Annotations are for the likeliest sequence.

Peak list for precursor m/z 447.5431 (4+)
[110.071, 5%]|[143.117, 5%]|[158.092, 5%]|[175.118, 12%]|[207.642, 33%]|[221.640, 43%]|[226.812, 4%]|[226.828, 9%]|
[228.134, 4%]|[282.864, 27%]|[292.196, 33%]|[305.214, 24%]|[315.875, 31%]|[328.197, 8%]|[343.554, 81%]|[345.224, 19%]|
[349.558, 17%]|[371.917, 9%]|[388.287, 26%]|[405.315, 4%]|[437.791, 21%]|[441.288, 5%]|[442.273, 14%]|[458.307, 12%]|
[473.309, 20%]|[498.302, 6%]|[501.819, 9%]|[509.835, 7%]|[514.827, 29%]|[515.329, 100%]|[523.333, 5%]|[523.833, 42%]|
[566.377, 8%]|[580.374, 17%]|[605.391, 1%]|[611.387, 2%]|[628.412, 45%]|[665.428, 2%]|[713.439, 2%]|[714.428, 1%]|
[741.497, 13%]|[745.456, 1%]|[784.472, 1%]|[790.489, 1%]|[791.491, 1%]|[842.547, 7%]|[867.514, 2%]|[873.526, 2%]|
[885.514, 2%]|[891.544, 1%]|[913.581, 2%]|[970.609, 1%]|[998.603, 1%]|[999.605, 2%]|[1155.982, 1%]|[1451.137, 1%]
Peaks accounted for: 175.118 = y(1)+ +R; 345.224 = y(3)+ +GL; 458.307 = y(4)+ +L; 515.329 = y(5)+ +G; 628.412 = y(6)+ +L; 741.497 = y(7)+ +L; 842.547 = y(8)+ +T; 913.581 = y(9)+ +A; 442.273 = b(1)+ +(tmtpro)-H; 221.640 = b(1)++; 437.791 = b(2)++ +K(tmtpro); 292.196 = b(2)+++; 473.309 = b(3)++ +A; 315.875 = b(3)+++; 523.833 = b(4)++ +T; 349.558 = b(4)+++; 580.374 = b(5)++ +L; 665.428 = b(7)++ +LG; 158.092 = y(1)-NH3+; 328.197 = y(3)-NH3+; 498.302 = y(5)-NH3+; 611.387 = y(6)-NH3+; 514.827 = b(4)-H2O++; 228.134 = int(GLG); 605.391 = int(K(tmtpro)AT); 110.071 = imm. H; 305.214 = whole tag
Call: (tmtpro)-HK(tmtpro)ATLLGLGLR
Posterior probability: 0.99
Mods: a TMTpro tag on the N-terminus and a TMTpro tag on K2
Elemental formula: C69[13C]14H145N19[15N]4O19
Matched intensity: 68%
Bonds covered: 9 of 10
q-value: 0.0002
Measured neutral mass: 1786.143 Da
Residues the ladder does not order: G9-L10

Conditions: Digestion enzyme: trypsin. Instrument: Orbitrap Fusion Lumos.